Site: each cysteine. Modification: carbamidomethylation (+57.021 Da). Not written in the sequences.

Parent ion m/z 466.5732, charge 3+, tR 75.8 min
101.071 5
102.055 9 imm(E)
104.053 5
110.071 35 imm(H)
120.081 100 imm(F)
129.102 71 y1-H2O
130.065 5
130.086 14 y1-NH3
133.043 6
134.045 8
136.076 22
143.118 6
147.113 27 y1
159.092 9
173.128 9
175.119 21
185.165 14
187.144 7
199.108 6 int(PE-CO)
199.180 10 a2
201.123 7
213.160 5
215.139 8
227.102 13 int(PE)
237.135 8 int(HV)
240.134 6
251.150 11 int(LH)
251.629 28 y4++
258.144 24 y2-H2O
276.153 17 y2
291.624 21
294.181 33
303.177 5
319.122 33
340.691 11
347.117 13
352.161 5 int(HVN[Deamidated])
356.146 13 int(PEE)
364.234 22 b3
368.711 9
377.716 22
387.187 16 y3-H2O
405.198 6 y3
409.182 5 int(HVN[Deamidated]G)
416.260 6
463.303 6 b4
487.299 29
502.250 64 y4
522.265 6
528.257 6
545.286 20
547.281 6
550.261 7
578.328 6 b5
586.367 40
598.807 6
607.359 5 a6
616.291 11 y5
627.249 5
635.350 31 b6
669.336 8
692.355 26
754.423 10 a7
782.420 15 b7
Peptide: ILHVN[Deamidated]GFNPEEK
Confidence in the match: 98%
Competing matches: none in contention
Mods: deamidation on N5 | Intensity explained: 56% | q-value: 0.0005 | Protein: Guanine nucleotide-binding protein G(olf) subunit alpha (Gnal, Q8CGK7) | Protein positions: 64-75 | Organism: Mus musculus | Residues the ladder does not order: I1-H3

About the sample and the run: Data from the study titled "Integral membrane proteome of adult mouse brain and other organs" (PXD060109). Organism of origin: Mus musculus. Experimental condition: genotype: wild type; material: forebrain; extract: integral membrane fraction (carbonate-extracted); time: adult. Digested with trypsin.